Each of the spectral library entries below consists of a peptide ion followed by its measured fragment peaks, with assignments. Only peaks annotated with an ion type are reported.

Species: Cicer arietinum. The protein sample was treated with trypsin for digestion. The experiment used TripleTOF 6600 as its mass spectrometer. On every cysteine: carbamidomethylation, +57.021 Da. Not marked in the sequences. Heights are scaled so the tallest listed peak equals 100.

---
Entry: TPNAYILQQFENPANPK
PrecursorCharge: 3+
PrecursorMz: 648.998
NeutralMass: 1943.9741
moz: [120.082,130.088,212.105,235.106,276.135,283.140,341.189,412.184,429.246,526.302,547.252,640.335,642.324,660.331,752.355,755.406,769.390,773.423,901.475,916.457,1027.477,1044.505]
rel_int: [50,20,20,10,20,50,30,26,20,90,60,30,20,100,20,20,50,20,35,20,20,32]
label: ["imm F","y1-NH3","int. PN","int. AY","int. QF","int. PNA","y3-NH3","int. ENPA","y4","y5","b5","y6","b6-H2O","b6","y7-NH3","b7-H2O","y7","b7","b8","y8","y9-NH3","y9"]
Conf.: 98%

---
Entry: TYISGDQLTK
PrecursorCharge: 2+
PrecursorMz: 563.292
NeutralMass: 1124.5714
moz: [130.087,136.076,147.115,201.122,237.124,265.118,361.240,378.198,388.147,431.244,465.232,489.299,661.349,748.381,843.464,861.465]
rel_int: [4,4,4,4,84,50,7,8,7,3,4,9,19,82,3,100]
label: ["y1-NH3","imm Y","y1","int. IS","a2","b2","y3","b3","int. SGDQ","y8++","b4","y4","y6","y7","y8-H2O","y8"]
Conf.: 99%

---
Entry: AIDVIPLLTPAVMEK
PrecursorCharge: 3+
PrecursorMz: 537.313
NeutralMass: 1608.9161
moz: [147.111,157.133,185.128,300.158,407.197,512.312,577.305,606.355,609.365,674.354,722.446,775.405,835.513,888.475,1001.582,1080.614,1098.634]
rel_int: [7,52,15,19,17,26,7,7,19,100,20,37,7,26,7,22,15]
label: ["y1","a2","b2","b3","y3","b5","y5","y11++","b6","y6","b7","y7","b8","y8","y9","y10-H2O","y10"]
Conf.: 99%